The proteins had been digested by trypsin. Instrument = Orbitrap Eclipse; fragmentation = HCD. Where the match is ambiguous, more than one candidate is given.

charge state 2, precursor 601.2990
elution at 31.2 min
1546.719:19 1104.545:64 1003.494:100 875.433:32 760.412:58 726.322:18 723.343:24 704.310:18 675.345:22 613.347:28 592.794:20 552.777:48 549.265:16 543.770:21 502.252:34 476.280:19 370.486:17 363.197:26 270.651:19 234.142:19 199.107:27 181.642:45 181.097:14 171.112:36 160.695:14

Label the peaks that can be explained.
mz,ion
363.20,y(3) +TSR
476.28,y(4) +I
613.35,y(5) +H
760.41,y(6) +F
875.43,y(7) +D
1003.49,y(9) +GA
502.25,y(9)++
1104.55,y(10) +T
552.78,y(10)++
199.11,b(2) +PT
726.32,b(7)
543.77,y(10)-H2O++
181.10,b(2)-H2O
171.11,a(2)
592.79,prec-NH3++

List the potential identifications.
PTGADFHITSR
Confidence in the match: secure

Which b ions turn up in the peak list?
b2 and b7.

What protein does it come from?
Protein MRH1 (MRH1, Q12117), residues 21 to 31; it is shared, with other genes numbering 1.

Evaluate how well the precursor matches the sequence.
Since the calculated m/z is 601.3016, the error works out to -4.4 ppm.

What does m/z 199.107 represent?
m/z 199.107, ion b(2), the first 2 residues (PT), charge 1+.